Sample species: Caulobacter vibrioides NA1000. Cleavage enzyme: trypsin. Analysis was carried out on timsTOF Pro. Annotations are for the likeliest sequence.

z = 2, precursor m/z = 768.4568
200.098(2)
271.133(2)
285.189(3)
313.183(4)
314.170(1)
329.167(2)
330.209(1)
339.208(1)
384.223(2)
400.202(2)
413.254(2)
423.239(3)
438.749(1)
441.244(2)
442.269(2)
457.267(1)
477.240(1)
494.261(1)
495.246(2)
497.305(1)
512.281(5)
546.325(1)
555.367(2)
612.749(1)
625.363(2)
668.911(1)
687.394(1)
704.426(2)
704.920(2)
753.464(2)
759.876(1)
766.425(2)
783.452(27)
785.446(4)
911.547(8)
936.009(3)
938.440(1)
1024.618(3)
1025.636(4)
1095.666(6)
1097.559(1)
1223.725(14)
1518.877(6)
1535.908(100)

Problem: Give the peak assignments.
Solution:
  1535.908 p
  783.452 y7
  1223.725 y11
  911.547 y8
  1095.666 y10
  512.281 b6
  313.183 b4
  285.189 a4
  423.239 b5-H2O
  625.363 b7
  753.464 b8
  441.244 b5
  384.223 internal AAIQ
  704.426 y13^2
  766.425 y7-NH3
  668.911 y12^2

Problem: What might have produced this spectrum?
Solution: GAAIQALKPMLGPLR
Conf.: confident, 99%

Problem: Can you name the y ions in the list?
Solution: y7, y8, y10, y11, y12 and y13.